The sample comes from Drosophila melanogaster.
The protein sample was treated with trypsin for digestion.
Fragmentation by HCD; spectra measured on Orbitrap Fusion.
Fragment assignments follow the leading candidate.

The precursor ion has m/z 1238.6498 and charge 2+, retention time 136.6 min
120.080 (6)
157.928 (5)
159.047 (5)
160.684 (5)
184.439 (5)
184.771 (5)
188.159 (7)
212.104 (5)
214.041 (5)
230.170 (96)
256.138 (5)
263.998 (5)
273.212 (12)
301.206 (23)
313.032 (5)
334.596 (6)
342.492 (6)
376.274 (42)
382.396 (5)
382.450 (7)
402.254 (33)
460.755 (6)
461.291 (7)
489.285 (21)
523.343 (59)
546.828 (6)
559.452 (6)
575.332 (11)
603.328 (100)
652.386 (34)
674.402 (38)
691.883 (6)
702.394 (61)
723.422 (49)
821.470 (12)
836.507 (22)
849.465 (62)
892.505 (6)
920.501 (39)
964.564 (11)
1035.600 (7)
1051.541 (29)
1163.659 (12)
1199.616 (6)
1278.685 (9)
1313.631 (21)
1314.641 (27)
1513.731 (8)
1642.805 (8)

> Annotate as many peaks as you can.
{"y1": 376.274, "y2": 523.343, "y3": 652.386, "y4": 723.422, "y5": 836.507, "y6": 964.564, "y7": 1035.600, "y8": 1163.659, "y9": 1278.685, "b1": 301.206, "b2": 402.254, "b3": 489.285, "b4": 603.328, "b5": 702.394, "b6": 849.465, "b7": 920.501, "b8": 1051.541, "b10": 1313.631, "a1": 273.212, "a3": 461.291, "a4": 575.332, "a5": 674.402, "a6": 821.470, "a7": 892.505, "F immonium": 120.080, "tag ion": 230.170, "b10 iso1": 1314.641}

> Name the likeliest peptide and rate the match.
[TMT6plex]-ATSNVFAMFDQAQIAEFK[TMT6plex] [confident, 99%]

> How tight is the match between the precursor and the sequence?
Against the calculated m/z of 1238.6510, the error is -0.9 ppm.

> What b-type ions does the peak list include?
b1, b2, b3, b4, b5, b6, b7, b8 and b10.

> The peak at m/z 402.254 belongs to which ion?
It is b2 at m/z 402.254: the first 2 residues (AT), charge 1+.